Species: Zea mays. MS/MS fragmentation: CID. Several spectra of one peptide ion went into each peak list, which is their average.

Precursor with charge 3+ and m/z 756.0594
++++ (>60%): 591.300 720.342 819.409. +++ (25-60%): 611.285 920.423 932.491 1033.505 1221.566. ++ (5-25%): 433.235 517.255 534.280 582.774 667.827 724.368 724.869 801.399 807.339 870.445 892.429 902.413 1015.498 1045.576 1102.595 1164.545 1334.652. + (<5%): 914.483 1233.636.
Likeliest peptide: YPTTGTEGLLMGILVEGTSGAAK
Reliability: 0.98
Next best: none close
PTMs: none | Molecular formula: C99H164N24O34S | Theoretical neutral mass: 2265.1562 Da | Matched intensity: 88% | Cleavages seen: 11 of 22 | Order taken from the database: Y1-G8, S19-K23
Assigned peaks:
ion	m/z
y5	433.235
y6-NH3	517.255
y6	534.280
y7	591.300
y8	720.342
y9-H2O	801.399
b8	807.339
y9	819.409
a9	892.429
b9-H2O	902.413
y10-H2O	914.483
b9	920.423
y10	932.491
b10-H2O	1015.498
b10	1033.505
y11	1045.576
y12	1102.595
b11	1164.545
b12	1221.566
y13	1233.636
b13	1334.652